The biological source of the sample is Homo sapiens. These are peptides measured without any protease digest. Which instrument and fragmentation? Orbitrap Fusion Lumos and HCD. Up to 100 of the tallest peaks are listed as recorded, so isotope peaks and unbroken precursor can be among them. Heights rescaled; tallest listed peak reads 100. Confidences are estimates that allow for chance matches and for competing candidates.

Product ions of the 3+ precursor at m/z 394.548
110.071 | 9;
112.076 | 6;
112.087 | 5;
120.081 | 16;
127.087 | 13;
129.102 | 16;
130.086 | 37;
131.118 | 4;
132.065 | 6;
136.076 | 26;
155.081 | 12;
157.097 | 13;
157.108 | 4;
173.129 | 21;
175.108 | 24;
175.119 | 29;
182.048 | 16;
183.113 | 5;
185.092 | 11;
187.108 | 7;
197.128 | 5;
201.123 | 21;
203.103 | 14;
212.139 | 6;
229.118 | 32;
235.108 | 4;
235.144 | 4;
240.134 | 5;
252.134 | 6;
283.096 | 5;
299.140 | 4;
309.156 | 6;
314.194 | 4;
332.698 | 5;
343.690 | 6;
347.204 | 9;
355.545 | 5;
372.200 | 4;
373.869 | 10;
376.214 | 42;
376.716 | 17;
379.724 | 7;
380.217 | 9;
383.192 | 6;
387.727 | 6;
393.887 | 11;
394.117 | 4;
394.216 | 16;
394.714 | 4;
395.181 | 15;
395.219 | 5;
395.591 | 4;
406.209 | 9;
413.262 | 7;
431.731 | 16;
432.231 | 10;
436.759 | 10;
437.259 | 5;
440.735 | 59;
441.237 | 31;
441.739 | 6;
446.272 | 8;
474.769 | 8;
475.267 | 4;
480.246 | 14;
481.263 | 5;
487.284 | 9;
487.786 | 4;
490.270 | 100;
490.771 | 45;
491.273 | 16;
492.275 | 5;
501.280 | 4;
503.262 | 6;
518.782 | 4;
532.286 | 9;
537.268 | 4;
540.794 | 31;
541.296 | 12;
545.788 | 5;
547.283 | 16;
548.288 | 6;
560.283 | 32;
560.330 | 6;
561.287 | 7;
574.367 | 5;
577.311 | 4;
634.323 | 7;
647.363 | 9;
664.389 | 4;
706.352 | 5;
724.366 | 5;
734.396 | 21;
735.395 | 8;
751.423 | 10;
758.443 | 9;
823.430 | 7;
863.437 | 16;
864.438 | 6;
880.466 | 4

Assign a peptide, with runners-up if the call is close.
TTVESSFVRR
ID confidence: 99%

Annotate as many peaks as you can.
{"175.119": "y1", "664.389": "y5", "332.698": "y5++", "751.423": "y6", "376.214": "y6++", "880.466": "y7", "440.735": "y7++", "490.270": "y8++", "540.794": "y9++", "203.103": "b2", "157.108": "y1-H2O", "314.194": "y2-NH3", "413.262": "y3-NH3", "560.330": "y4-NH3", "647.363": "y5-NH3", "734.396": "y6-NH3", "863.437": "y7-NH3", "431.731": "y7-H2O++", "481.263": "y8-H2O++", "532.286": "y9-NH3++", "185.092": "b2-H2O", "175.108": "a2", "173.129": "int TV-CO", "183.113": "int TV-H2O", "201.123": "int TV", "229.118": "int VE", "235.108": "int SF", "112.087": "immonium R-NH3", "120.081": "immonium F", "376.716": "y6++ isotope", "432.231": "y7-H2O++ isotope", "441.237": "y7++ isotope", "441.739": "y7++ 2nd isotope", "490.771": "y8++ isotope", "491.273": "y8++ 2nd isotope", "541.296": "y9++ isotope", "735.395": "y6-NH3 isotope", "864.438": "y7-NH3 isotope"}

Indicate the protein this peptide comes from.
Smoothelin (SMTN, P53814), residues 685 to 694.

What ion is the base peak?
The identity of the m/z 490.270 peak is y8++: the last 8 residues (VESSFVRR), charge 2+.

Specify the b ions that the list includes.
b2.